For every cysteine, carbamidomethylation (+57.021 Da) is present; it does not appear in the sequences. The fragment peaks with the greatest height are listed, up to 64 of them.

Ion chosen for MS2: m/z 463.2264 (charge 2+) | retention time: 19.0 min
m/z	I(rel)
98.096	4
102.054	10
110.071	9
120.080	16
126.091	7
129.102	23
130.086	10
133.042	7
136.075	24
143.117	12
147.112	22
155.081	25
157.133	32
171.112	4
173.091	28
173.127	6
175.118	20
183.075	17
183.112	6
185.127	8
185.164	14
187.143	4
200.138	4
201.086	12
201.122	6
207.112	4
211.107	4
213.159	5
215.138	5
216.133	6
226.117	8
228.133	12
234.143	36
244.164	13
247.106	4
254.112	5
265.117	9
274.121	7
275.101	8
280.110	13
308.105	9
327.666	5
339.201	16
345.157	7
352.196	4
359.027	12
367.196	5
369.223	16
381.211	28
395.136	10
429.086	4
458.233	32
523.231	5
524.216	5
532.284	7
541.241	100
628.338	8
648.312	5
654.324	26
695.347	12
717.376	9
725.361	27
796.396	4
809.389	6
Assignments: 147.11 [y1 +K], 234.14 [y2 +S], 381.21 [y3 +F], 541.24 [y4 +C], 654.32 [y5 +I], 327.67 [y5 2+], 725.36 [y6 +A], 796.40 [y7 +A], 201.09 [b2 +EA], 129.10 [y1-H2O], 130.09 [y1-NH3], 216.13 [y2-H2O], 523.23 [y4-H2O], 524.22 [y4-NH3], 183.08 [b2-H2O], 254.11 [b3-H2O], 367.20 [b4-H2O], 102.05 [a1], 173.09 [a2], 157.13 [int(AI-CO)], 185.13 [int(AI)], 274.12 [int(IC)], 280.11 [int(CF-CO)], 308.11 [int(CF)], 345.16 [int(AIC)], 395.14 [int(CFS)], 120.08 [imm. F], 133.04 [imm. C(cam)]
Top hit: EAAICFSK [0.99]
Modifications: only the fixed ones
Monoisotopic mass: 924.4375 Da
Precursor error: +0.8 ppm
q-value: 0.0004
Neutral mass: 924.438 Da
Order not shown by the fragments: none
Probable co-eluting peptide: INYYPPR, charge 2, m/z 461.74; its peaks: 175.12 [y1], 228.13 [b2], 369.22 [y3], 532.28 [y4], 695.35 [y5], 809.39 [y6]

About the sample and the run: Experimental condition: organism: mouse gut microbiome with Escherichia coli spike-in; material: feces peptides spiked with E. coli peptides; treatment: 13C-labeled E. coli peptide spike-in; dose: 50 atom% 13C. Proteins were proteolysed with trypsin. Recorded with HCD fragmentation (instrument: Orbitrap Fusion).